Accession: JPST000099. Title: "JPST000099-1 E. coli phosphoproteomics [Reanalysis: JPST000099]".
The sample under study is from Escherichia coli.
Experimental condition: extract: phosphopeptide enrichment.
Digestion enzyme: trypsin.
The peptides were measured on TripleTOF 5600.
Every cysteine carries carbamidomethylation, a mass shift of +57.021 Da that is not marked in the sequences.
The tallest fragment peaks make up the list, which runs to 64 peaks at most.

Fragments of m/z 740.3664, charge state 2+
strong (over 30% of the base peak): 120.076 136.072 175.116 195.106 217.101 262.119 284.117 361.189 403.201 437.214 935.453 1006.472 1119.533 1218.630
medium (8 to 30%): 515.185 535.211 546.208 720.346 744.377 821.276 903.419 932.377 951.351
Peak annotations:
- 175.12: y1 +R
- 437.21: y3 +FD
- 720.35: y6 +PAD
- 1006.47: y9 +ASQ
- 1119.53: y10 +L
- 1218.63: y11 +V
- 262.12: b2 +FN
- 361.19: b3 +V
- 535.21: y4-NH3
First choice: FNVLASQPADFDR
How sure: almost certain, 99%
Mods: none
Theoretical neutral mass: 1478.7154 Da
Mass error: +1.9 ppm
Explained intensity: 52%
Cleavages seen: 6 of 12
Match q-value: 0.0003
Species: Escherichia coli
Measured neutral mass: 1478.718 Da
Order not fixed by the main ion series: F1-N2, A5-Q7, P8-D10, F11-D12